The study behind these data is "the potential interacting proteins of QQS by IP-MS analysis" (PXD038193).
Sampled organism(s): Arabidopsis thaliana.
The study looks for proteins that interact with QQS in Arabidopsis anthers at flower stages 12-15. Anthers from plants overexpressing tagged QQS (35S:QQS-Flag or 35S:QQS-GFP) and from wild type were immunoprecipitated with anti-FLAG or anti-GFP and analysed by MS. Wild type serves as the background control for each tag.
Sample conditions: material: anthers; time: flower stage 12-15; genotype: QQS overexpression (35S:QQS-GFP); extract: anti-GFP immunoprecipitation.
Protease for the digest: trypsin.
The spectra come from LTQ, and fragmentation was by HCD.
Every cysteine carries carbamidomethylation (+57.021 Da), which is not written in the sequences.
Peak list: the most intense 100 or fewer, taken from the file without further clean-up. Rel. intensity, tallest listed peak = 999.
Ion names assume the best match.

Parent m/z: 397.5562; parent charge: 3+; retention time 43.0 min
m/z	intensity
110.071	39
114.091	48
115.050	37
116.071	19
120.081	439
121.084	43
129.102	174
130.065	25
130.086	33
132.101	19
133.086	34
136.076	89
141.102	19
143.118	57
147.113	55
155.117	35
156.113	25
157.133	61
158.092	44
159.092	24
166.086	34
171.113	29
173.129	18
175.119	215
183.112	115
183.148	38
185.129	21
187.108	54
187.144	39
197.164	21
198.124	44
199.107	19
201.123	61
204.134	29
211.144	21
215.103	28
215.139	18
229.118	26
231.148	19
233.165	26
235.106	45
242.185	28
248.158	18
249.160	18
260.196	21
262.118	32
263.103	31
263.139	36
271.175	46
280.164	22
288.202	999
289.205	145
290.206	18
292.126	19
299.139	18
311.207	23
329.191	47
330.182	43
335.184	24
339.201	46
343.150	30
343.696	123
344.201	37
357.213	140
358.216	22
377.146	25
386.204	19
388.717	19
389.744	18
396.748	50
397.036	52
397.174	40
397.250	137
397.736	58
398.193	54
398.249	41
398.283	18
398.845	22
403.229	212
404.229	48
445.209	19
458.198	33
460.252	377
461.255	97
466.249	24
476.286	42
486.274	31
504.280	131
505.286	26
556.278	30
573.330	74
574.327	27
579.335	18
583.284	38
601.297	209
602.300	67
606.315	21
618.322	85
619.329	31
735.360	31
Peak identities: 120.081: F immonium | 121.084: F immonium+i | 143.118: LG-CO internal | 158.092: y1-NH3 | 171.113: LG internal | 175.119: y1 | 201.123: LD-CO internal | 229.118: LD internal | 235.106: DF-CO internal | 242.185: b2 | 262.118: FN internal | 263.103: DF internal | 271.175: y2-NH3 | 288.202: y2 | 289.205: y2+i | 290.206: y2+2i | 335.184: y6-H2O²⁺ | 339.201: b3-H2O | 357.213: b3 | 358.216: b3+i | 377.146: DFN internal | 386.204: y3-NH3 | 403.229: y3 | 404.229: y3+i | 460.252: y4 | 461.255: y4+i | 476.286: a4 | 486.274: b4-H2O | 504.280: b4 | 505.286: b4+i | 573.330: y5 | 601.297: b5-NH3 | 602.300: b5-NH3+i | 618.322: b5 | 619.329: b5+i
Best candidate: KLDFNLGDLR, very high, 99%
Molecular formula: C53H87N15O16 | Monoisotopic mass: 1189.6455 Da | Share of listed intensity explained: 61% | Backbone bonds with an ion: 8 of 9 | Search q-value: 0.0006 | Precursor neutral mass: 1189.647 Da